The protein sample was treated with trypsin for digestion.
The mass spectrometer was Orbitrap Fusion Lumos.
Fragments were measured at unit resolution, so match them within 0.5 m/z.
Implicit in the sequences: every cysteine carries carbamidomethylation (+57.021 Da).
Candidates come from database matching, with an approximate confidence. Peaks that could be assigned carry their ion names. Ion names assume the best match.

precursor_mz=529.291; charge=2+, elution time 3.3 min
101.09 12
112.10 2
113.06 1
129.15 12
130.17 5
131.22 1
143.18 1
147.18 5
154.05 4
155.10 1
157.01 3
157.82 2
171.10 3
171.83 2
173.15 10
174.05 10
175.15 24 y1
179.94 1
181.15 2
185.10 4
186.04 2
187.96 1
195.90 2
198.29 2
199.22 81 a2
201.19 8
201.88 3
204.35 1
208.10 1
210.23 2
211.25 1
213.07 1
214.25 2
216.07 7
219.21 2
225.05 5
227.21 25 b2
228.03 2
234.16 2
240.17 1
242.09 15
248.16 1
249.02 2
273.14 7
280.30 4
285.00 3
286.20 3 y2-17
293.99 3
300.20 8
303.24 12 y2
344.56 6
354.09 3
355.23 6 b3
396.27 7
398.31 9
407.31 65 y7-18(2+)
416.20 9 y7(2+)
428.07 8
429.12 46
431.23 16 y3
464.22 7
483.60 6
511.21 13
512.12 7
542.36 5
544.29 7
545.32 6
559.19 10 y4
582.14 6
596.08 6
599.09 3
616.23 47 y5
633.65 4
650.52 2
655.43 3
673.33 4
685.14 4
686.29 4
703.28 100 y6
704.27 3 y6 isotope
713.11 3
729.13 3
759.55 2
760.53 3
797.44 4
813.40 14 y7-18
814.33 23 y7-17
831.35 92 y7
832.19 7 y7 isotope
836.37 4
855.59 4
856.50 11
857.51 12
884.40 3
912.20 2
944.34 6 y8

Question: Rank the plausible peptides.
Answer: LLQSGQQQR
How sure: 0.99

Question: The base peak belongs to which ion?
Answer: The peak at m/z 703.28 belongs to y6, i.e. the last 6 residues (SGQQQR), charge 1+.

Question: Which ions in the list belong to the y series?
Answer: y1, y2, y3, y4, y5, y6, y7 and y8.

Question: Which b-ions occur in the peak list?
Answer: b2 and b3.

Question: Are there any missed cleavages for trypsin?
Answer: Missed cleavages: none.